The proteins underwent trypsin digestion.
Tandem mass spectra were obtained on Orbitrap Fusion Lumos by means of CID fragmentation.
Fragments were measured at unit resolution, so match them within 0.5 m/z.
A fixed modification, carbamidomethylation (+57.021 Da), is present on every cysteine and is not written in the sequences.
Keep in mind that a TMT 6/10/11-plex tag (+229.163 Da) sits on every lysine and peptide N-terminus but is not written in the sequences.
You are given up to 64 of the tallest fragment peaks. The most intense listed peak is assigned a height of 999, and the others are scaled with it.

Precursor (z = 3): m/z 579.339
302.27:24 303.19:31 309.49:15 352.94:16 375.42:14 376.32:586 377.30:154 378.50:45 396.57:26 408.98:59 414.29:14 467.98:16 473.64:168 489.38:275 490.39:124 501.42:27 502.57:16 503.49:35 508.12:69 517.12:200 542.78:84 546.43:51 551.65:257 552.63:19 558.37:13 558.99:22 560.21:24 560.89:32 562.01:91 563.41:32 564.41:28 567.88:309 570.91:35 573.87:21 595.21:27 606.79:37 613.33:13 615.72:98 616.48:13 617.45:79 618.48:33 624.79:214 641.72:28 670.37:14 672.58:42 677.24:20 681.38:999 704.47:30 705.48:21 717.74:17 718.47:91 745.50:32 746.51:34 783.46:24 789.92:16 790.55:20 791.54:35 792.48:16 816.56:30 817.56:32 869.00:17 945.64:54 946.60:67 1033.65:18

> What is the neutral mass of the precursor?
With 1.00728 as the proton mass, (m/z − 1.00728) × 3 = 1734.995 Da.

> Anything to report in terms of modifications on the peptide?
No, there is none to report.

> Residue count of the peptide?
12 residues.

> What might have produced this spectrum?
ALSPFAESSQLK (confidence 99%)

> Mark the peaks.
376.32 [y1]; 489.38 [y2]; 617.45 [y3]; 704.47 [y4]; 791.54 [y5]; 718.47 [y11 2+]; 501.42 [b3]; 745.50 [b5]; 816.56 [b6]; 945.64 [b7]; 473.64 [b7 2+]; 517.12 [b8 2+]; 624.79 [b10 2+]; 377.30 [y1 M+1]; 490.39 [y2 M+1]; 792.48 [y5 M+1]

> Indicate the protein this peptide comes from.
Twinkle mtDNA helicase (TWNK, Q96RR1), residues 80 to 91.

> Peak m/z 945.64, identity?
mz=945.64; ion=b7; description=the first 7 residues (ALSPFAE), charge 1+